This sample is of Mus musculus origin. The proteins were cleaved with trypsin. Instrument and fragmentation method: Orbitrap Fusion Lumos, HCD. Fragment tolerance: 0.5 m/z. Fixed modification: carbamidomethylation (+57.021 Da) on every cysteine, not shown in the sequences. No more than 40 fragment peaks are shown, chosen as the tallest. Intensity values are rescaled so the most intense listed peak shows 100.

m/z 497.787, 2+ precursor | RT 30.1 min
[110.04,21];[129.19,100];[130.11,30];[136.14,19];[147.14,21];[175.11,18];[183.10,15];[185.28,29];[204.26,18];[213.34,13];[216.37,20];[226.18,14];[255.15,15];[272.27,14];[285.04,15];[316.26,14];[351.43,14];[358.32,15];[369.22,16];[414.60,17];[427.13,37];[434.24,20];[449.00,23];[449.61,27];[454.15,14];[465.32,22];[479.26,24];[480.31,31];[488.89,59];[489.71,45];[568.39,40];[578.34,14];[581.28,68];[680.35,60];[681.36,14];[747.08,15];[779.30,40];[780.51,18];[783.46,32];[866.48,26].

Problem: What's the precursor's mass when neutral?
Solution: Computed: 993.559 Da. Method: (m/z − 1.00728) × 2.

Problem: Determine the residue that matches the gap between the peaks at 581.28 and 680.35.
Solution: The separation is 99.07, consistent with valine (V) at residue mass 99.07.

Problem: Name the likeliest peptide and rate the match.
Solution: KSVVFTSAR
Certainty: 99%
Other possibilities: nothing close

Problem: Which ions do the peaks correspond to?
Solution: 175.11 y1, 434.24 y4, 488.89 precursor-H2O²⁺, 581.28 y5, 680.35 y6, 681.36 y6 M+1, 779.30 y7, 866.48 y8

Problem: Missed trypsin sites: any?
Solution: missed=1; after K1.

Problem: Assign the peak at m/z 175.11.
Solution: m/z 175.11 corresponds to y1, i.e. the last residue (R), charge 1+.

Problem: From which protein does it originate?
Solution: Carbonic anhydrase 14 (Ca14, Q9WVT6), residues 324 to 332.